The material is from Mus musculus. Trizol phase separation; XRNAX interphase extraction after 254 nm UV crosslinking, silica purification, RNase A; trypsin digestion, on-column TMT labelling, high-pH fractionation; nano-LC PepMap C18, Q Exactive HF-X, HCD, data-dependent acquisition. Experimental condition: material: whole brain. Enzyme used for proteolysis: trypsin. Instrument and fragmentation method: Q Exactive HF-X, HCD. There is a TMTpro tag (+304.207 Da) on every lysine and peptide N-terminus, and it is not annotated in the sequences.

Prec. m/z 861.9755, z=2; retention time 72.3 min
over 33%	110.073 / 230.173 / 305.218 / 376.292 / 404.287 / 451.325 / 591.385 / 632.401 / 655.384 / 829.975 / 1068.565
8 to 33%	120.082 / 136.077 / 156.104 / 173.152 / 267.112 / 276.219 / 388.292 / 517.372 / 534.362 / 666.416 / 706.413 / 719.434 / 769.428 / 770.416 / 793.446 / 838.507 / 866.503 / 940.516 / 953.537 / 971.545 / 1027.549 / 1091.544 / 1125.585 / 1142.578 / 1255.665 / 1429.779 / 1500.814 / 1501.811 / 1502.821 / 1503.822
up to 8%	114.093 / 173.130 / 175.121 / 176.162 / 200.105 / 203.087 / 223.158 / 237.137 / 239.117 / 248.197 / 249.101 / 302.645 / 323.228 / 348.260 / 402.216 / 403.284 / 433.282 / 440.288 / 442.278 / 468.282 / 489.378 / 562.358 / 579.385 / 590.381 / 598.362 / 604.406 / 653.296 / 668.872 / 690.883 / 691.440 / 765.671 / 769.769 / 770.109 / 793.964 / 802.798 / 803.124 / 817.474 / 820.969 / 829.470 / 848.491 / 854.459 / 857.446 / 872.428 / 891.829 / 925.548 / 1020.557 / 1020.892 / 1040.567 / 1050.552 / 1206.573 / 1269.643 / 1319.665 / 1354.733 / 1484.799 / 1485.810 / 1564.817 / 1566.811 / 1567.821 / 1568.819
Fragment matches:
mz,ion
451.33,y1
598.36,y2
655.38,y3
770.42,y4
857.45,y5
1091.54,y7
1206.57,y8
1319.67,y9
404.29,b1
517.37,b2
632.40,b3
719.43,b4
866.50,b5
953.54,b6
1068.57,b7
1125.59,b8
534.36,y2-64
591.39,y3-64
706.41,y4-64
793.45,y5-64
940.52,y6-64
1027.55,y7-64
1142.58,y8-64
1255.67,y9-64
848.49,b5-18
1050.55,b7-18
376.29,a1
489.38,a2
604.41,a3
691.44,a4
838.51,a5
925.55,a6
1040.57,a7
829.98,prec-64^2
120.08,F immonium
305.22,intact tag
Likeliest peptide: VLDSFSN(+0.98)GM(+15.99)K [0.99]
PTMs: deamidation on N7 and oxidation on M9; Chemical formula: C63[13C]14H125N13[15N]4O24S; Mass error: +12.1 ppm; Explained intensity: 64%; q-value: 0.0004; From protein: Hemoglobin subunit beta (HBB, P02070); Measured neutral mass: 1721.936 Da; Residues the ladder does not order: none